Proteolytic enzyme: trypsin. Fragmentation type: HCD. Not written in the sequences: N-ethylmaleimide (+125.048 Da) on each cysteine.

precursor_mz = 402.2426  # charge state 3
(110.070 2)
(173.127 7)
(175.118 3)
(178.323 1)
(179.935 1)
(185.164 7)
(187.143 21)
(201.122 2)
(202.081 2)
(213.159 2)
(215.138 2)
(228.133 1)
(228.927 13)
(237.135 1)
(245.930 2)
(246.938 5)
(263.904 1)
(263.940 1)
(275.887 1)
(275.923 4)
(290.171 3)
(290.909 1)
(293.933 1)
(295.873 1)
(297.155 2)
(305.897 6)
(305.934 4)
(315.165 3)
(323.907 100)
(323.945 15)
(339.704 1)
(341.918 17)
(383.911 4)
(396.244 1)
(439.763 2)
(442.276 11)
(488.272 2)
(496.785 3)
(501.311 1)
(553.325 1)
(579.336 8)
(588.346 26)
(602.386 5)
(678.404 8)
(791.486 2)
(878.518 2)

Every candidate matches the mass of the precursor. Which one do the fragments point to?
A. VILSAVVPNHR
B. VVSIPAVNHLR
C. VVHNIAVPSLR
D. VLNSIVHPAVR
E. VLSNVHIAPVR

(D)
Matches (b and y ions) = 4 for A, 2 for B, 2 for C, 13 for D and 7 for E.

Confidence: 0.99
Assigned peaks: {"175.118": "y1", "442.276": "y4", "579.336": "y5", "290.171": "y5++", "678.404": "y6", "339.704": "y6++", "791.486": "y7", "396.244": "y7++", "878.518": "y8", "439.763": "y8++", "496.785": "y9++", "553.325": "y10++", "213.159": "b2", "488.272": "y9-NH3++", "185.164": "a2", "110.070": "immonium H"}